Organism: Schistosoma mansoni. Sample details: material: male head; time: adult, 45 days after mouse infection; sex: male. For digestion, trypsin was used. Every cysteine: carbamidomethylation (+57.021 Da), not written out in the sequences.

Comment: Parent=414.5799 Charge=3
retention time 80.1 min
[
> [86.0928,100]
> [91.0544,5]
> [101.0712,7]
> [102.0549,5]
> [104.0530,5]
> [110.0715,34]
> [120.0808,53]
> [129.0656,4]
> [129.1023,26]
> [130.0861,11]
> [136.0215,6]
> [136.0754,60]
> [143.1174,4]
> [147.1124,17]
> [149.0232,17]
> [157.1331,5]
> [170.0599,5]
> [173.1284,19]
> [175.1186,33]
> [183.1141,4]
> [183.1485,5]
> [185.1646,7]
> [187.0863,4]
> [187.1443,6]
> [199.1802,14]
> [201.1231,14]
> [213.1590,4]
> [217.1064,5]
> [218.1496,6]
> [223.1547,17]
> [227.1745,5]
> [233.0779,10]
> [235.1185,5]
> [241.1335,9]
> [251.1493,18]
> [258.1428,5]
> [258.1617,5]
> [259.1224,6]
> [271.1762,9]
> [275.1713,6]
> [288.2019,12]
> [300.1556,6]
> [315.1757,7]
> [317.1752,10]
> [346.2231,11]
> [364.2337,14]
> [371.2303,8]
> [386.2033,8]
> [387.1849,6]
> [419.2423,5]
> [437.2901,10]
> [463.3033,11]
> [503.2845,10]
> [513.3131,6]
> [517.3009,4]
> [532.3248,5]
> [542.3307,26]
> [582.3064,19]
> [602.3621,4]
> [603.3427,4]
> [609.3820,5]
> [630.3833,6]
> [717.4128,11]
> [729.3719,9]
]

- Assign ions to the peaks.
  y1 +K at 147.11 | y2 +Q at 275.17 | y4 +VE at 503.28 | b2 +HI at 251.15 | b3 +I at 364.23 | b4 +V at 463.30 | y1-H2O at 129.10 | y1-NH3 at 130.09 | y2-NH3 at 258.14 | y3-H2O at 386.20 | y3-NH3 at 387.18 | b3-H2O at 346.22 | a2 at 223.15 | immonium Q at 101.07 | immonium E at 102.05 | immonium H at 110.07 | immonium Y at 136.08

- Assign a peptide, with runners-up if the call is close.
  HIIVYLVEQK (0.99)

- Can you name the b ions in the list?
  b2, b3 and b4.

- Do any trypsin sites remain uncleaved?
  None present.

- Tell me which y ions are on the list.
  y1, y2 and y4.